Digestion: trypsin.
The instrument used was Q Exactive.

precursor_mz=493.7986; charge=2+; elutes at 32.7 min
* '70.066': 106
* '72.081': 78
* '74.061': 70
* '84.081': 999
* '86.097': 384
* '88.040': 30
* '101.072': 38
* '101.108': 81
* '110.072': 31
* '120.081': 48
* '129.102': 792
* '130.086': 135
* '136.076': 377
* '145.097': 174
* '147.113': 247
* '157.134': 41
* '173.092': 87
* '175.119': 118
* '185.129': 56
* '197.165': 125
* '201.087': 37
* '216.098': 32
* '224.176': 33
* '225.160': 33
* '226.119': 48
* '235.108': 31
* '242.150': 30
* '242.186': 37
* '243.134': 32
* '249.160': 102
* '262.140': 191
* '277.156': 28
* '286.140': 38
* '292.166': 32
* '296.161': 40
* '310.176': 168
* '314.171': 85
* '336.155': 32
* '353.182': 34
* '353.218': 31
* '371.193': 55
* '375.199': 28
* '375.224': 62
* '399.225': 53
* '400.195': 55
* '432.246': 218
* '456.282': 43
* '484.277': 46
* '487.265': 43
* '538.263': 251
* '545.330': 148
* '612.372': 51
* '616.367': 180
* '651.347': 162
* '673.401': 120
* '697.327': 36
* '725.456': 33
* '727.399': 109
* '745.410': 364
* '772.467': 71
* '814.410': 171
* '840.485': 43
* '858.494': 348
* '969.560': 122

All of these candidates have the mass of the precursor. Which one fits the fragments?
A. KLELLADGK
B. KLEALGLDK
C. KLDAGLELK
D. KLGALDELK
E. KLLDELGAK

B, KLEALGLDK. Looking at matched b and y ions, we get 6 for A, 12 for B, 6 for C, 6 for D and 5 for E.

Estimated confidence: 99%
Explained peaks: 84.081 imm K-NH3 | 86.097 imm L/I | 88.040 imm D | 101.108 a1 | 129.102 y1-H2O | 130.086 y1-NH3 | 147.113 y1 | 224.176 b2-H2O | 225.160 b2-NH3 | 242.150 int. ALG | 242.186 b2 | 262.140 y2 | 286.140 int. GLD | 296.161 int. LEA-H2O | 314.171 int. LEA | 353.218 b3-H2O | 371.193 int. EALG | 375.224 y3 | 399.225 int. LGLD | 432.246 y4 | 545.330 y5 | 612.372 b6 | 616.367 y6 | 725.456 b7 | 727.399 y7-H2O | 745.410 y7 | 840.485 b8 | 858.494 y8
Probably mixed in: TAYIYAER, 2+, precursor 493.75. Ions: 173.092 b2 | 175.119 y1 | 336.155 b3 | 375.199 y3 | 538.263 y4 | 651.347 y5 | 814.410 y6